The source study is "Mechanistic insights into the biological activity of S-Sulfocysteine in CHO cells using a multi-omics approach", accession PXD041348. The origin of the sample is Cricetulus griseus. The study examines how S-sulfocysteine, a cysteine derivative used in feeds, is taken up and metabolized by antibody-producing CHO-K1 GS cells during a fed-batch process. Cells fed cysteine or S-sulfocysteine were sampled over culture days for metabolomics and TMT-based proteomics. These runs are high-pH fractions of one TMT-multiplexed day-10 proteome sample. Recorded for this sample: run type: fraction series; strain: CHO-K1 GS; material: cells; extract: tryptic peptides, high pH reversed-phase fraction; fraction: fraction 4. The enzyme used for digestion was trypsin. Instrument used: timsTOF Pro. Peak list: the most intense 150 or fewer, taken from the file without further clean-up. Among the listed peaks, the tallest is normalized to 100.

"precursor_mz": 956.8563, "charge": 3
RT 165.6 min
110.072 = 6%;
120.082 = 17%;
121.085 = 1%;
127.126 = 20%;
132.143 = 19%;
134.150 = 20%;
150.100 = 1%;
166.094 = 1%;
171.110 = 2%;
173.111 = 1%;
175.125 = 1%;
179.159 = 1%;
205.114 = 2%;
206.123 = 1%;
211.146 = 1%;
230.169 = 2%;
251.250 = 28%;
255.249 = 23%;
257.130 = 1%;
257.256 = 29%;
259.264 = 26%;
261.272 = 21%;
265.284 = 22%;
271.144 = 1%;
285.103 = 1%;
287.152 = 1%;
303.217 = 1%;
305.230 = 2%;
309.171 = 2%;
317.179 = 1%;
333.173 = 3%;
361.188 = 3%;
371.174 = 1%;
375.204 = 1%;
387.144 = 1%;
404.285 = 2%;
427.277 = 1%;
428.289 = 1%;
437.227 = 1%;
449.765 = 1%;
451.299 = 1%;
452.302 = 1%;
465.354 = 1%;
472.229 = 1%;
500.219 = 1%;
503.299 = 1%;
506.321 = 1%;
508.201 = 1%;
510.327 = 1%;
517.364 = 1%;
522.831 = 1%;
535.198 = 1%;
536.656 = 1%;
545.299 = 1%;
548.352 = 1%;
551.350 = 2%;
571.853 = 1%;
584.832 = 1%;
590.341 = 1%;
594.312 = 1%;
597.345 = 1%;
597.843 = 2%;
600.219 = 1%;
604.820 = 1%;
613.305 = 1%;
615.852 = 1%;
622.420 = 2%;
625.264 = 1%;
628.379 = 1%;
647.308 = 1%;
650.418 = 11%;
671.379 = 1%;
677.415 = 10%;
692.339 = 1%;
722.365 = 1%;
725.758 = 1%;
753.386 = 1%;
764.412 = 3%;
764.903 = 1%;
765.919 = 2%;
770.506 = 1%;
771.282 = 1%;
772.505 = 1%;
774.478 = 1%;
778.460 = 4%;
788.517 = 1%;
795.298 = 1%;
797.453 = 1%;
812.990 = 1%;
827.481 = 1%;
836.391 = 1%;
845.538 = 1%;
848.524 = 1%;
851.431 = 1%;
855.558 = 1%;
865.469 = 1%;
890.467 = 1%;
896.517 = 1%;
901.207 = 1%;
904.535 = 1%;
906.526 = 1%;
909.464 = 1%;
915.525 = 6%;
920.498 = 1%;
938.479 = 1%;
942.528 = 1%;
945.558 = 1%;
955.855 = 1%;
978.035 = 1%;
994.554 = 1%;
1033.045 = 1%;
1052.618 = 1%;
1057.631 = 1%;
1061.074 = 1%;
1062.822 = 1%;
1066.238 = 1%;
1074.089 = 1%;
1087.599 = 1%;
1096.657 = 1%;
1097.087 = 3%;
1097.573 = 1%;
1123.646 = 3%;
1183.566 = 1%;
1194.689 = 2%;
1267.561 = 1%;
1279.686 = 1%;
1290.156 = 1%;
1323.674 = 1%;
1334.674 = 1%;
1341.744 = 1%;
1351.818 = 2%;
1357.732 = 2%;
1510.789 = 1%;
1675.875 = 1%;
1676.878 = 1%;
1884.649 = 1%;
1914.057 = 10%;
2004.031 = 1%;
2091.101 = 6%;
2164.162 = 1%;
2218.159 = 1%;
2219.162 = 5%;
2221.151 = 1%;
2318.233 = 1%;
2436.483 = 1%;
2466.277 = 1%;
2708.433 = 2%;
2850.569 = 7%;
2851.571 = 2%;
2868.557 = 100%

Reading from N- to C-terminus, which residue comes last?
K = lysine.

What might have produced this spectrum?
[+304.2071]-VFVPTGFAAFPC[+57.0215]ELLHTPEK[+304.2071] (high)

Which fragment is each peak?
677.415 y3, 778.460 y4, 915.525 y5, 764.412 y10++, 2219.162 y17, 2318.233 y18, 404.285 b1, 551.350 b2, 650.418 b3, 848.524 b5, 1052.618 b7, 1123.646 b8, 1194.689 b9, 1341.744 b10, 2091.101 b16, 1510.789 y10-NH3, 2004.031 y15-NH3, 622.420 a3, 2868.557 precursor, 500.219 internal PC[+57.0215]EL, 613.305 internal PC[+57.0215]ELL, 110.072 imm. H, 120.082 imm. F, 127.126 tag reporter, 132.143 tag reporter, 134.150 tag reporter, 121.085 imm. F iso1

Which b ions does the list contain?
b1, b2, b3, b5, b7, b8, b9, b10 and b16.